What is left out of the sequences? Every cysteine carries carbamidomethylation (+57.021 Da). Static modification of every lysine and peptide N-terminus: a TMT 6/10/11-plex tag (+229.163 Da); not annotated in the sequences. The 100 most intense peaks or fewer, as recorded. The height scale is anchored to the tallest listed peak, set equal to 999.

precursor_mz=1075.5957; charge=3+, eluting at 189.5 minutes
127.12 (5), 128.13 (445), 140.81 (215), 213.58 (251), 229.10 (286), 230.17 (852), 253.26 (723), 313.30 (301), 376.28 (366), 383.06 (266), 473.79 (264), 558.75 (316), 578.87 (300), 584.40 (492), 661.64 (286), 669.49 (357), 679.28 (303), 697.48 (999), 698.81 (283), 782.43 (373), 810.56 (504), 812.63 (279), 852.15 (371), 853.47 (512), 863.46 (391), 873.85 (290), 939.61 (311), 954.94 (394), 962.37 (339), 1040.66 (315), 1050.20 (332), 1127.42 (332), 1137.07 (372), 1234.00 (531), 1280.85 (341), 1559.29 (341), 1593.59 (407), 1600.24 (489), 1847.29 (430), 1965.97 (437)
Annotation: reporter at 127.12, reporter at 128.13, cleaved tag at 230.17, y1 at 376.28, b3 at 584.40, a4 at 669.49, b4 at 697.48, y4 at 782.43, b5 at 810.56, y5 at 853.47, b6 at 939.61, b7 at 1040.66
Best candidate: LIQILETQPMVVTQGYTNIAYENK
Estimated probability: 0.90
Matched intensity: 36% | Backbone bonds with an ion: 8 of 23 | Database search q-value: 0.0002 | Protein match: Ammonium transporter (MGAL_10B007021, A0A8B6D1E6) | Residues: 440-463 | Protein's organism: Mytilus galloprovincialis

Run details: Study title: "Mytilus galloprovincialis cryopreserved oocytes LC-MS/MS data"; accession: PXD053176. The sample material stems from Mytilus galloprovincialis. Conditions of this sample: material: oocytes; multiplexed conditions: seawater control, DMSO 1.5 M, ethylene glycol 1.5 M, each cryoprotectant with flash freezing or monitored slow freezing; fraction: 7. The proteins had been digested by trypsin. Tandem mass spectra were obtained on LTQ Orbitrap Elite.